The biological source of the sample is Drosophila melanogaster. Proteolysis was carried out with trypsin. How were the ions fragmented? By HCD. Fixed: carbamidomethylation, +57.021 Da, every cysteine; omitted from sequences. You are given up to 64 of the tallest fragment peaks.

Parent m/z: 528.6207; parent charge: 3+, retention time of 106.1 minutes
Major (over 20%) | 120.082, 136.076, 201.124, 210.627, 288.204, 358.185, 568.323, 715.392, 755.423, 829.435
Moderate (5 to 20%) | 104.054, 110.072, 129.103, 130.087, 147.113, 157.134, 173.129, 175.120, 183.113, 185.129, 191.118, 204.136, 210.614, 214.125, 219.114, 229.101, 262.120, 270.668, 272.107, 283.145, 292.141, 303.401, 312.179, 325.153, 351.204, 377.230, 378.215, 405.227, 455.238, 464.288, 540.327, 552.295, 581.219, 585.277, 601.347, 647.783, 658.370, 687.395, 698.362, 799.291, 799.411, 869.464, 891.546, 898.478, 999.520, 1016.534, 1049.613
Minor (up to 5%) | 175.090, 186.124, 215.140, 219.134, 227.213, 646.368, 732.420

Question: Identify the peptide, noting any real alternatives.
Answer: SRNPLFNPGHIFGK (confidence 0.99)

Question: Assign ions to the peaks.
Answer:
120.082	imm(F)
358.185	b3
568.323	b5
755.423	y7
715.392	b6
829.435	b7
110.072	imm(H)
129.103	y1-18
351.204	y3
540.327	a5
292.141	PGH internal
687.395	a6
405.227	PGHI internal
147.113	y1
698.362	b6-17
658.370	y6
464.288	y4
378.215	y7^2+
130.087	y1-17
869.464	y8
552.295	PGHIF internal
601.347	y5
262.120	FN internal
1016.534	y9
204.136	y2
455.238	b4
186.124	y2-18
Probably co-isolated: EVNMLTVTLSADHR, 3+, precursor 529.27. Ions: y1 175.120, y2 312.179, y5 585.277, y7 799.411, y8 898.478, y9 999.520